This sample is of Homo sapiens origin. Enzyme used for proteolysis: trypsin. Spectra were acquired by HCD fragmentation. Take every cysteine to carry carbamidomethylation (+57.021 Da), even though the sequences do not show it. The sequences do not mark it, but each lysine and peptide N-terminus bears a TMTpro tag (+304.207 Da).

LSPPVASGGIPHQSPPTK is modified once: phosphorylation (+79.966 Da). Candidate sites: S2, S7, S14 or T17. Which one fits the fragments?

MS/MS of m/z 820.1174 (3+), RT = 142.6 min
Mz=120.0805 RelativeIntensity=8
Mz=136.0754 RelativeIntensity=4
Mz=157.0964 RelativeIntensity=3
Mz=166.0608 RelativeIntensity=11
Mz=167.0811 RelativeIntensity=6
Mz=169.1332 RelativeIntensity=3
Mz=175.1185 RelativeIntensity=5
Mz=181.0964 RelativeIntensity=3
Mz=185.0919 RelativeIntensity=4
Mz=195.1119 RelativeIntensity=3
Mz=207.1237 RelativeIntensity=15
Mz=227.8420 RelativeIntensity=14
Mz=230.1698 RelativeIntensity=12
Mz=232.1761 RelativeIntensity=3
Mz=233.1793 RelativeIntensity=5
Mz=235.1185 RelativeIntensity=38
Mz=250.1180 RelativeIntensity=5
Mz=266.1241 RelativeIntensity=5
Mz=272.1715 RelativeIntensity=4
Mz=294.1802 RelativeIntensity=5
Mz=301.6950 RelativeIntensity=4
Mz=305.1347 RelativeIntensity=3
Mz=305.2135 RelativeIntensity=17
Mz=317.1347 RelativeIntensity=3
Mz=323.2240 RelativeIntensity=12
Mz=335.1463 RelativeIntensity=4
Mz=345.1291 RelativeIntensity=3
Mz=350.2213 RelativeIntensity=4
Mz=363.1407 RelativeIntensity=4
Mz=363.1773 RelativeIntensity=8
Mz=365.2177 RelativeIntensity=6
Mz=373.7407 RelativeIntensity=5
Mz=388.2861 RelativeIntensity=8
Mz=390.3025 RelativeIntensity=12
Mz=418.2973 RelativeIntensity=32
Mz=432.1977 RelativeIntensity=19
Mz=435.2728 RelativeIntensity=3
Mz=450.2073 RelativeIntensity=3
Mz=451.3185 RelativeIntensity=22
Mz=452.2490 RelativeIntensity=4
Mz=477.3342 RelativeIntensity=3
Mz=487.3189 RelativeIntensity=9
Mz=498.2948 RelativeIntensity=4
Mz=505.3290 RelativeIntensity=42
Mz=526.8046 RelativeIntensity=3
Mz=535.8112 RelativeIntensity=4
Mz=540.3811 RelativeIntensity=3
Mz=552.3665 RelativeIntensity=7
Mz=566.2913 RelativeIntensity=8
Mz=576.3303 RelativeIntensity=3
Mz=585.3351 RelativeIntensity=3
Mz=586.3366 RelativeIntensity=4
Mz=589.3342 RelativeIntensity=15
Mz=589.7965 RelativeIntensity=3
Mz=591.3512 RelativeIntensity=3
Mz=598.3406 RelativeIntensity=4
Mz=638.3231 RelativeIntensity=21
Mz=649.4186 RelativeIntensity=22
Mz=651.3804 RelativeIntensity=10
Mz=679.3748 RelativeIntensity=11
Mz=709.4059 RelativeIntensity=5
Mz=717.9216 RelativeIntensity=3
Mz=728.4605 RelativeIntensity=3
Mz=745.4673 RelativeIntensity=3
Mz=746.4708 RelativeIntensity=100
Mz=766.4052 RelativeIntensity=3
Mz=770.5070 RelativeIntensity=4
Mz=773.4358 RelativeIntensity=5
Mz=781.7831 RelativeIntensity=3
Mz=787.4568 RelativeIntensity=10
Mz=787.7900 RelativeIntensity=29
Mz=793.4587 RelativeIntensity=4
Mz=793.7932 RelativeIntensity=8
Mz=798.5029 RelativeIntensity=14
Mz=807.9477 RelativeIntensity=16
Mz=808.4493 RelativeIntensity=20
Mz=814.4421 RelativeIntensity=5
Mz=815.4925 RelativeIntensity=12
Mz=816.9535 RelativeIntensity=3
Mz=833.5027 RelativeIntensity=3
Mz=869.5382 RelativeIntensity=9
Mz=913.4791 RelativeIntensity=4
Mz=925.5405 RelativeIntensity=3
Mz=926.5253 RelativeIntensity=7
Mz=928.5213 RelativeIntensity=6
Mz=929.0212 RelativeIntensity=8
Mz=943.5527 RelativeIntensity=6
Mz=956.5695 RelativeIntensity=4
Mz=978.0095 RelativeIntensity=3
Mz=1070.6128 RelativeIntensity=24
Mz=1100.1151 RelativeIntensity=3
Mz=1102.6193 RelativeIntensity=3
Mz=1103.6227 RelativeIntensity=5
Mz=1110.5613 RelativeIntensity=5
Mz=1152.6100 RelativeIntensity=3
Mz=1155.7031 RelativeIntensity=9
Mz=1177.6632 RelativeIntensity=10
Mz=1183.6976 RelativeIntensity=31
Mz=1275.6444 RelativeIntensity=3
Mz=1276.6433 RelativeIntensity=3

Ion(s) y2 at 552.3665, y3 at 649.4186 and y4 at 746.4708: match for S14, no match for T17. The assignment to S14 agrees with y8(2+) at 638.3231, b9 at 1070.6128 and b10 at 1183.6976, while the assignment to S7 does not. The ion evidence from b2 at 505.3290, b9 at 1070.6128 and b10 at 1183.6976 matches a modified S14 and not a modification on S2. The location is S14: LSPPVASGGIPHQS[+79.9663]PPTK.

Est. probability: 0.99
What each peak is:
- 157.0964: SP-28 internal
- 167.0811: SP-18 internal
- 185.0919: SP internal
- 195.1119: PP internal
- 207.1237: PH-28 internal
- 235.1185: PH internal
- 266.1241: HQ internal
- 294.1802: PPV internal
- 305.2135: intact tag
- 363.1773: PHQ internal
- 365.2177: PPVA internal
- 373.7407: y4(2+)
- 390.3025: a1
- 418.2973: b1
- 451.3185: y1
- 452.2490: PPVAS internal
- 477.3342: a2
- 487.3189: b2-18
- 505.3290: b2
- 552.3665: y2
- 589.3342: y8-98(2+)
- 589.7965: y7(2+)
- 638.3231: y8(2+)
- 649.4186: y3
- 709.4059: b12(2+)
- 728.4605: y4-18
- 746.4708: y4
- 770.5070: a5
- 773.4358: b13(2+)
- 787.4568: p-98(3+)
- 798.5029: b5
- 807.9477: b14-98(2+)
- 808.4493: b14-98(2+) iso1
- 814.4421: p-17(3+)
- 815.4925: y5-98
- 869.5382: b6
- 928.5213: y16-98(2+)
- 929.0212: y16-98(2+) iso1
- 943.5527: y6-98
- 956.5695: b7
- 1070.6128: b9
- 1155.7031: a10
- 1177.6632: y8-98
- 1183.6976: b10
- 1275.6444: y8
- 1276.6433: y8 iso1